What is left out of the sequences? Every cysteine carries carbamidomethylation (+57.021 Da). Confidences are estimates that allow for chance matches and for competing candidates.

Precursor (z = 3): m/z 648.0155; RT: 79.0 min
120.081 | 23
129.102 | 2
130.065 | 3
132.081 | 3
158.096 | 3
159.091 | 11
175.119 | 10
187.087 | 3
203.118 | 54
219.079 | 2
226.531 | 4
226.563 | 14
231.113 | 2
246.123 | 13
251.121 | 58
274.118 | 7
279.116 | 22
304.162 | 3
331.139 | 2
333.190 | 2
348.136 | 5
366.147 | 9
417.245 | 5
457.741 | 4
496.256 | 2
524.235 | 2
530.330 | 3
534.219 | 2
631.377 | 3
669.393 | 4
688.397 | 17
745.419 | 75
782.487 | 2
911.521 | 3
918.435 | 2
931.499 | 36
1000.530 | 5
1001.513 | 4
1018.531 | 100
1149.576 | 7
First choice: KLVVNDLELGTTYYWK
Estimated probability: 90%
Molecular formula: C92H140N20O26
Calculated monoisotopic mass: 1941.0248 Da
Error: -0.0 ppm
Explained intensity: 5%
Measured neutral mass: 1941.025 Da
Cleavage: one end was not made by the enzyme
Residues the ladder does not order: K1-D6, L7-E8, G10-Y13, W15-K16
Fragment annotation:
333.19: y2 +WK
496.26: y3 +Y
918.44: y7
669.39: b6
911.52: b8 +LE
129.10: y1-H2O
159.09: imm. W

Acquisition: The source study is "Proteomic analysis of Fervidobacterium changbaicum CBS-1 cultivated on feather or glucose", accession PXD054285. Species: Fervidobacterium changbaicum. Recorded for this sample: strain: CBS-1; genome: CP026721. Proteolytic enzyme: trypsin. Recorded on Orbitrap Exploris 480.